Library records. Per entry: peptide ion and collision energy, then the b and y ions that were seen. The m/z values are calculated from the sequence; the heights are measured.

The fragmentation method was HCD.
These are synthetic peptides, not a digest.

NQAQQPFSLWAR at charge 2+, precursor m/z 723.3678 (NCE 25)
175.119,2 (y1)
243.109,50 (b2)
246.156,7 (y2)
314.146,24 (b3)
432.235,11 (y3)
442.204,14 (b4)
545.319,4 (y4)
570.263,18 (b5)
632.352,8 (y5)
666.346,1 (y11++)
667.316,1 (b6)
779.420,3 (y6)
876.473,100 (y7)
1004.531,39 (y8)
1014.500,4 (b9)
1132.590,32 (y9)
1200.580,1 (b10)
1203.627,43 (y10)

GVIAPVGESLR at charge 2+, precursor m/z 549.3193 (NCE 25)
157.097,9 (b2)
175.119,2 (y1)
270.181,76 (b3)
288.203,1 (y2)
330.687,1 (y6++)
341.218,34 (b4)
375.235,2 (y3)
379.214,83 (y7++)
414.732,28 (y8++)
438.271,1 (b5)
471.274,5 (y9++)
504.278,2 (y4)
520.809,1 (y10++)
537.340,1 (b6)
561.299,8 (y5)
594.361,1 (b7)
660.367,4 (y6)
757.420,100 (y7)
828.457,27 (y8)
923.520,1 (b10)
941.541,7 (y9)

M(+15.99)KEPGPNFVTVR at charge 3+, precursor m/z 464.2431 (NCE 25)
175.119,6 (y1)
188.121,1 (y3++)
237.655,4 (y4++)
251.620,1 (b4++)
274.187,6 (y2)
276.138,6 (b2)
280.131,3 (b5++)
311.190,5 (y5++)
328.657,7 (b6++)
375.235,100 (y3)
385.679,14 (b7++)
405.180,12 (b3)
416.737,19 (y7++)
445.248,1 (y8++)
459.213,22 (b8++)
474.303,66 (y4)
493.775,11 (y9++)
502.233,2 (b4)
508.747,3 (b9++)
558.296,1 (y10++)
559.254,29 (b5)
621.372,37 (y5)
656.307,1 (b6)
735.415,18 (y6)
770.350,11 (b7)
832.468,2 (y7)
889.489,1 (y8)
917.419,4 (b8)
986.542,1 (y9)

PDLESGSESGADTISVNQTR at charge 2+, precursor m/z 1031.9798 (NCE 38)
175.119,19 (y1)
213.087,100 (b2)
276.167,5 (y2)
326.171,53 (b3)
404.225,7 (y3)
455.214,16 (b4)
518.268,16 (y4)
542.246,3 (b5)
617.337,7 (y5)
704.369,28 (y6)
817.453,8 (y7)
918.500,39 (y8)
1033.527,11 (y9)
1104.564,4 (y10)
1161.586,14 (y11)
1248.618,20 (y12)
1377.661,8 (y13)
1464.693,6 (y14)
1521.714,11 (y15)
1608.746,14 (y16)